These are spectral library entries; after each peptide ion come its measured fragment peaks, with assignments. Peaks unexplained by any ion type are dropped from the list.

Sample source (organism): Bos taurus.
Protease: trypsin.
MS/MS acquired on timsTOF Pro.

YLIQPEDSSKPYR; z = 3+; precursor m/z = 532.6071
mz=277.156 int=14 [b2+]
mz=342.132 int=3 [internal PED]
mz=355.236 int=2 [internal LIQ]
mz=369.202 int=2 [y6++]
mz=390.239 int=2 [b3+]
mz=402.862 int=2 [y10+++]
mz=426.714 int=3 [y7++]
mz=435.236 int=13 [y3+]
mz=482.234 int=3 [y8-H2O++]
mz=491.238 int=3 [y8++]
mz=518.296 int=1 [b4+]
mz=526.935 int=2 [prec-NH3+++]
mz=530.759 int=3 [y9-H2O++]
mz=539.763 int=100 [y9++]
mz=563.331 int=3 [y4+]
mz=594.787 int=40 [y10-H2O++]
mz=595.280 int=57 [y10-NH3++]
mz=603.790 int=21 [y10++]
mz=644.286 int=4 [internal PEDSSK]
mz=650.362 int=3 [y5+]
mz=660.333 int=38 [y11++]
mz=716.875 int=10 [y12++]
mz=737.397 int=8 [y6+]
mz=852.421 int=11 [y7+]
mz=981.465 int=8 [y8+]
mz=1078.518 int=38 [y9+]
Certainty: near certain

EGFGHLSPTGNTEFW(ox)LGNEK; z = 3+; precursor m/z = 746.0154
mz=381.690 int=8 [y6++]
mz=390.201 int=15 [y3+]
mz=413.205 int=5 [b8++]
mz=447.221 int=57 [y4+]
mz=455.231 int=31 [y7++]
mz=463.720 int=6 [b9++]
mz=492.235 int=9 [b10++]
mz=519.753 int=5 [y8++]
mz=549.253 int=38 [b11++]
mz=560.304 int=40 [y5+]
mz=561.266 int=5 [y9-H2O++]
mz=570.273 int=21 [y9++]
mz=590.771 int=36 [b12-H2O++]
mz=599.779 int=71 [b12++]
mz=618.285 int=4 [y10-H2O++]
mz=627.300 int=4 [y10++]
mz=641.303 int=13 [b6+]
mz=655.294 int=44 [b13-H2O++]
mz=664.296 int=65 [b13++]
mz=710.324 int=14 [b7-H2O+]
mz=728.333 int=22 [b7+]
mz=737.833 int=25 [b14++]
mz=740.012 int=100 [prec-H2O+++]
mz=754.853 int=13 [y13++]
mz=762.377 int=49 [y6+]
mz=829.865 int=4 [b15-H2O++]
mz=830.362 int=9 [b15-NH3++]
mz=838.871 int=21 [b15++]
mz=886.904 int=4 [b16-NH3++]
mz=895.413 int=18 [b16++]
mz=908.419 int=7 [b9-H2O+]
mz=909.445 int=100 [y7+]
mz=923.922 int=10 [b17++]
mz=926.434 int=8 [b9+]
mz=980.940 int=4 [b18++]
mz=983.451 int=4 [b10+]
mz=1038.485 int=38 [y8+]
mz=1097.498 int=4 [b11+]
mz=1139.531 int=12 [y9+]
Certainty: very likely